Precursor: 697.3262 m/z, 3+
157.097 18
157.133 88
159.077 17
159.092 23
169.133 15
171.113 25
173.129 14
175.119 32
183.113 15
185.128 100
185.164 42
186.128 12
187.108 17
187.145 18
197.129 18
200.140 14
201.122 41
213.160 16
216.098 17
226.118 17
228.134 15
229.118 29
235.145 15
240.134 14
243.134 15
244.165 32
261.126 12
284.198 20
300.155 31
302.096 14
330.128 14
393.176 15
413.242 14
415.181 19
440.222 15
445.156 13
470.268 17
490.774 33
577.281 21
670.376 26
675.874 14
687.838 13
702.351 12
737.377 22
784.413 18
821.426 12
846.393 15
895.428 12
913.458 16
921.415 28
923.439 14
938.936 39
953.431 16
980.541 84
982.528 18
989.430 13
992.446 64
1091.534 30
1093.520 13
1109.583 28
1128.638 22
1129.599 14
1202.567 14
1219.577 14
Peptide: LADDVDLEQVANETHGHVGA
Probability correct: 90%
Modified residues: none
Monoisotopic mass: 2088.9712 Da
Error: -6.9 ppm
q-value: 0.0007
Protein: Transitional endoplasmic reticulum ATPase (Vcp, Q01853)
Location: 390-409
Fragment annotation:
m/z 157.133: a2
m/z 185.128: b2
m/z 228.134: y3-H2O
m/z 300.155: b3
m/z 302.096: int(ADD)
m/z 330.128: int(DDV)
m/z 415.181: b4
m/z 440.222: y5
m/z 445.156: int(DDVD)
m/z 577.281: y6
m/z 921.415: y9
m/z 953.431: y18++
m/z 992.446: y10
m/z 1219.577: y12

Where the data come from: The material is from Mus musculus. Recorded for this sample: strain: C2C12A2 myoblast subclone; material: small extracellular vesicles (exosomes) from culture supernatant; extract: ultracentrifugation exosome pellet, SDS-PAGE in-gel trypsin digest. Proteins were subjected to digestion with trypsin. Setup: Orbitrap Exploris 240, HCD.